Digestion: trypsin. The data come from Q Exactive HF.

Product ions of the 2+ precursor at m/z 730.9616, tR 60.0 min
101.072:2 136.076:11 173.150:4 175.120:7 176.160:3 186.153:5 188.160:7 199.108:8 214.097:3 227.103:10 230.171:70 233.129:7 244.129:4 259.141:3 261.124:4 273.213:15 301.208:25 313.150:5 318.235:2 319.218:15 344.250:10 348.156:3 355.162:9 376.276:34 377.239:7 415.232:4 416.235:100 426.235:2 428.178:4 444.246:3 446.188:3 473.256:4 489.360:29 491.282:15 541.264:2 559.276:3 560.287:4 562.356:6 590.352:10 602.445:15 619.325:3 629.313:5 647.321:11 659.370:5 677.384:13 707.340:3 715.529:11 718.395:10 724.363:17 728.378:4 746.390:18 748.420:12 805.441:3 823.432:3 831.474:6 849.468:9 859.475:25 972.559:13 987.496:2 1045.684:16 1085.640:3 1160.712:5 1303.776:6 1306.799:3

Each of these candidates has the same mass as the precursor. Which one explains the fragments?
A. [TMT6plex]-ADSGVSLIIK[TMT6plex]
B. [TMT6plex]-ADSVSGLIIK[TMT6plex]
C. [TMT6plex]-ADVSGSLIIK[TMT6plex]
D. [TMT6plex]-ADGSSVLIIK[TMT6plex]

Choose D, [TMT6plex]-ADGSSVLIIK[TMT6plex].

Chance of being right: 0.99
Identified fragments:
b_2	416.24
tag ion	230.17
y_1	376.28
y_2	489.36
b_7	859.48
b_1	301.21
b_6	746.39
y_8	1045.68
a_1	273.21
y_3	602.45
b_8	972.56
y_4	715.53
b_5	647.32
a_6	718.40
a_7	831.47
y_9	1160.71
b_5-18	629.31
b_6-18	728.38
b_3	473.26
b_4	560.29
b_9	1085.64
a_5	619.33